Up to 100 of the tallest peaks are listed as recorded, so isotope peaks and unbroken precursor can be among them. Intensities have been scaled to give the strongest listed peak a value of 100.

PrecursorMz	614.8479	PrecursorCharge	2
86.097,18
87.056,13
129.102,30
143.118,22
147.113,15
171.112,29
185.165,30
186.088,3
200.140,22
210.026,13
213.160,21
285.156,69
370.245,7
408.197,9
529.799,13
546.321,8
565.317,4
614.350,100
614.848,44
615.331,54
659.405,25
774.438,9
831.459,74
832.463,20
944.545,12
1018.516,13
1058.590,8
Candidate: VANLGN[Deamidated]LGDKVK [0.99]
PTMs: deamidation on N6; Mass error: -0.9 ppm; Matched intensity: 61%; Backbone bonds with an ion: 8 of 11; Source protein: Large ribosomal subunit protein bL9 (rplI, Q88DF1); Position in protein: 9-20; Stretches of unproven order: G8-V11
Peak assignments: y_1 (147.113) | y_5 (546.321) | y_6 (659.405) | y_7 (774.438) | y_8 (831.459) | y_9 (944.545) | y_10 (1058.590) | y_10^2+ (529.799) | y_11^2+ (565.317) | b_2 (171.112) | b_3 (285.156) | y_1-H2O (129.102) | a_2 (143.118) | p^2+ (614.848) | internal AN (186.088) | imm L/I (86.097) | imm N (87.056) | y_8 isotope (832.463)

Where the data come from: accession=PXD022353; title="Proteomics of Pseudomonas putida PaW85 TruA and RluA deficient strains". The sample originates from Pseudomonas putida KT2440. Conditions of this sample: strain: PaW85 (KT2440 isogenic); material: whole cells; genotype: wild type; medium: M9 glucose + casamino acids; time: mid-log phase. The digesting enzyme was trypsin. Instrument: LTQ Orbitrap XL.